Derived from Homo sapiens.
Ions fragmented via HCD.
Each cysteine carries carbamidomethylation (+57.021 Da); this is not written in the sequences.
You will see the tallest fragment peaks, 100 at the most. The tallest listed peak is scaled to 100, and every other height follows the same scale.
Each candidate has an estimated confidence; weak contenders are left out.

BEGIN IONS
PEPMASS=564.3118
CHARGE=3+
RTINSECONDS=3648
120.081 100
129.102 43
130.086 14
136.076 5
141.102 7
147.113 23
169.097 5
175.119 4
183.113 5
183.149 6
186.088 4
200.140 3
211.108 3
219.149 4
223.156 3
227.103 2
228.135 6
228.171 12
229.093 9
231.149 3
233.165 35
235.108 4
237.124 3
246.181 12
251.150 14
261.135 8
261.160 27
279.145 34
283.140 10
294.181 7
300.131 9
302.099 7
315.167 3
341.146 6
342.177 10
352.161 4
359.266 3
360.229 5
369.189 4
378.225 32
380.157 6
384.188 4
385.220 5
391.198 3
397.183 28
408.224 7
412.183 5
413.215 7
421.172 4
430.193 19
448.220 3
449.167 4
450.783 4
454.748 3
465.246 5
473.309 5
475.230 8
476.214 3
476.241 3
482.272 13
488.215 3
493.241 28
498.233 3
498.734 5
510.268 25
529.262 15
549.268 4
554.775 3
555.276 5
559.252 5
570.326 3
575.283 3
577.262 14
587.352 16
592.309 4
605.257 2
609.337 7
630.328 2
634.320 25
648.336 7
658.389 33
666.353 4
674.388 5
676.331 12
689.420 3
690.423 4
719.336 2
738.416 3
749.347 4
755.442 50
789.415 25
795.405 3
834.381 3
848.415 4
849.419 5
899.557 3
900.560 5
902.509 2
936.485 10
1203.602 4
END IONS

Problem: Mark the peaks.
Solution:
y1	147.113
y2	246.181
y3	359.266
y4	473.309
y5	587.352
y5(2+)	294.181
y6	658.389
y7	755.442
y7(2+)	378.225
y8	902.509
y11	1203.602
y12(2+)	666.353
b2	261.160
b3	360.229
b6	674.388
b7	789.415
b8	936.485
y1-18	129.102
y1-17	130.086
y2-18	228.171
y5-17	570.326
y7-17	738.416
a2	233.165
int PA-28	141.102
int PA	169.097
int AN	186.088
int NI-28	200.140
int NI	228.135
int NN	229.093
int PAN	283.140
int ANN	300.131
int GED	302.099
int KGE	315.167
int NNI	342.177
int PANN	397.183
int ANNI	413.215
int KGED	430.193
int GEDF	449.167
int PANNI	510.268
int PANNIV	609.337
imm(F)	120.081

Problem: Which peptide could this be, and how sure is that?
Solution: LFVKGEDFPANNIVK
Certainty: secure, 99%